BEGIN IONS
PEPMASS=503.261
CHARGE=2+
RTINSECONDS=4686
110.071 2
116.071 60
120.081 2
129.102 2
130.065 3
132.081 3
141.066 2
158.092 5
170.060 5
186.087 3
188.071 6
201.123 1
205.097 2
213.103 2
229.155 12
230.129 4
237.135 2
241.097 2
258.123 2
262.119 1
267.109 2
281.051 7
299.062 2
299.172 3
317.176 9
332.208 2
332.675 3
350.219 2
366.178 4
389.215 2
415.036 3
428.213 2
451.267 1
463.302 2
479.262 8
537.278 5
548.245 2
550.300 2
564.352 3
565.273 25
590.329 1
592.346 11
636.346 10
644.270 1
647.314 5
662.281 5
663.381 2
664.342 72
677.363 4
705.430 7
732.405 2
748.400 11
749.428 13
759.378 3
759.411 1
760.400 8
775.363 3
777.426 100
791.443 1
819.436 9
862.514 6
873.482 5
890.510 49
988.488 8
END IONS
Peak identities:
  205.10 y1
  230.13 a2
  258.12 b2
  262.12 y2
  590.33 y5
  677.36 y6
  748.40 y7
  819.44 y8
Assignment: WAASKISGW (90%)
Elemental formula: C48H68N12O12
Calculated monoisotopic mass: 1004.5080 Da
Bonds covered: 6 of 8
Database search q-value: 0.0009
Observed mass: 1004.507 Da

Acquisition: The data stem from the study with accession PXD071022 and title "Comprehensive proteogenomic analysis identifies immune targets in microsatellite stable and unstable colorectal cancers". Sample source (organism): Homo sapiens. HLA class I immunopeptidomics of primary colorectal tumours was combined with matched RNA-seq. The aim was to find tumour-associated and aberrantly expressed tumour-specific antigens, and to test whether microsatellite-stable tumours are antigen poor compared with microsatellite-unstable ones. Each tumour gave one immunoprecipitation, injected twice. Recorded for this sample: material: primary tumor tissue (large intestine); clinical group: colorectal adenocarcinoma; extract: HLA class I peptides (W6/32 immunoprecipitation). There was no protease digestion in this experiment. Instrument = Orbitrap Ascend.